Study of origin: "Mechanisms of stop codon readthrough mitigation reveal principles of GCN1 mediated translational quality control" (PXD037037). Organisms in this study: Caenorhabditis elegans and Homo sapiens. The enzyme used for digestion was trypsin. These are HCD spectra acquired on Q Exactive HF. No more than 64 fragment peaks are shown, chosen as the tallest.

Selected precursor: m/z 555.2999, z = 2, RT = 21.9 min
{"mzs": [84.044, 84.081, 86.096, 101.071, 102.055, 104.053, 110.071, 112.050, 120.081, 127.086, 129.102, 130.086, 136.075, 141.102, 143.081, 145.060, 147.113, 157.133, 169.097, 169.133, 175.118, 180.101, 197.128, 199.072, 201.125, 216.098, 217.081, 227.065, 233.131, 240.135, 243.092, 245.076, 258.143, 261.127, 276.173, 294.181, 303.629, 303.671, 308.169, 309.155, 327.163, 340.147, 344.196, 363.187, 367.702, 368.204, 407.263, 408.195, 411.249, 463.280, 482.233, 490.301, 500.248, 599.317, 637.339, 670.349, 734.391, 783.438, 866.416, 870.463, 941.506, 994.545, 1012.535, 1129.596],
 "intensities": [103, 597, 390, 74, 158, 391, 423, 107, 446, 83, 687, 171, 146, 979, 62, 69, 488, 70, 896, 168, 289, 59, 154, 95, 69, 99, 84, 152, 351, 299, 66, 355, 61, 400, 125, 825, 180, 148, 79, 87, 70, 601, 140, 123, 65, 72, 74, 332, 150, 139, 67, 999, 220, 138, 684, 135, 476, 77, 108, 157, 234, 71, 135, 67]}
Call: PAASLAVHTDK (secure)
Mods: none
Error: -2.2 ppm
Explained intensity: 41%
Bonds covered: 9 of 10
Protein: Periodic tryptophan protein 1 homolog (PWP1, Q13610)
Organism: Homo sapiens
Precursor neutral mass: 1108.585 Da
Order not shown by the fragments: T9-D10
Ion assignments:
mz,ion
141.102,a2
169.097,b2
129.102,y1-H2O
84.081,imm K-NH3
147.113,y1
110.071,imm H
86.096,imm L/I
240.135,b3
941.506,y9
500.248,y4
130.086,y1-NH3
870.463,y8
599.317,y5
670.349,y6
1012.535,y10
363.187,y3
309.155,b4-H2O
783.438,y7
994.545,y10-H2O
327.163,b4
482.233,y4-H2O